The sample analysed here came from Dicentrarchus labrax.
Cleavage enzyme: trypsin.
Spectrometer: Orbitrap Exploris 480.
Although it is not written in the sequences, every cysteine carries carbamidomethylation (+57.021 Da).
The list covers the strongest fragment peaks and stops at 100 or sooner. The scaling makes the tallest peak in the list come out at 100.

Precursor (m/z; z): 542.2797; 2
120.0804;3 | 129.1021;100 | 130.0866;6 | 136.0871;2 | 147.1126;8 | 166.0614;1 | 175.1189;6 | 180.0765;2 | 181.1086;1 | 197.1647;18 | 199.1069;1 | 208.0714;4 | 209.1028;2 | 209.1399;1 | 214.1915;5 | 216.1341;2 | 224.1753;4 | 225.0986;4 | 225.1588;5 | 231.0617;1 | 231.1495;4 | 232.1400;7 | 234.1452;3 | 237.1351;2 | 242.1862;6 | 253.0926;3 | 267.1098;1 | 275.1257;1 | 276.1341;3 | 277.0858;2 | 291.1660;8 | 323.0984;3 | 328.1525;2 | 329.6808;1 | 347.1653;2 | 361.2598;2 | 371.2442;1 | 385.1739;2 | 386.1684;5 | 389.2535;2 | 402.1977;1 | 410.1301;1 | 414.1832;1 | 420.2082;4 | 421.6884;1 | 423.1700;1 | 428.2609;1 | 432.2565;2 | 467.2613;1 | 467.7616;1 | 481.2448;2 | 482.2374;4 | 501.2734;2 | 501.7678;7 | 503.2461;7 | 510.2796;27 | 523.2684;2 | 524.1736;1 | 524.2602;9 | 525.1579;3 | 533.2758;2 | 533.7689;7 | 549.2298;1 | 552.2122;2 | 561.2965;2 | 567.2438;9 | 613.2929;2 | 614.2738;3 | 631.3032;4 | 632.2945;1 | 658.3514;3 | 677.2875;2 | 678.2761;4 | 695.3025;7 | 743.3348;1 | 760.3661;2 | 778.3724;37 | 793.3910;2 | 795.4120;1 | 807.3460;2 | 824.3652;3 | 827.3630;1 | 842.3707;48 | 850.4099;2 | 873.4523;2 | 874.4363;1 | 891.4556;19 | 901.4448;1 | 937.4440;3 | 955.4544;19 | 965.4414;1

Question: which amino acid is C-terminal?
Residue: lysine (K).

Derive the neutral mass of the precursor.
In daltons, 1082.545, from (m/z − 1.00728) × 2.

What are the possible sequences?
KIFQM[+15.9949]EGSK (prob. 99%)

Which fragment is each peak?
imm(F) 120.0804
y1-18 129.1021
y1-17 130.0866
y1 147.1126
a2 214.1915
y2-18 216.1341
b2-18 224.1753
b2-17 225.1588
y2 234.1452
b2 242.1862
y3 291.1660
a3 361.2598
b3-18 371.2442
b3 389.2535
y4-18 402.1977
y4 420.2082
y7^2 421.6884
internal FQM[+15.9949] 423.1700
y5-64 503.2461
precursor-64^2 510.2796
precursor-18^2 533.2758
precursor-17^2 533.7689
y5-18 549.2298
internal FQM[+15.9949]E 552.2122
y5 567.2438
y6-64 631.3032
y6-18 677.2875
y6-17 678.2761
y6 695.3025
y7-64 778.3724
b6 793.3910
y7-18 824.3652
y7 842.3707
b7 850.4099
y8-64 891.4556
b8 937.4440
y8 955.4544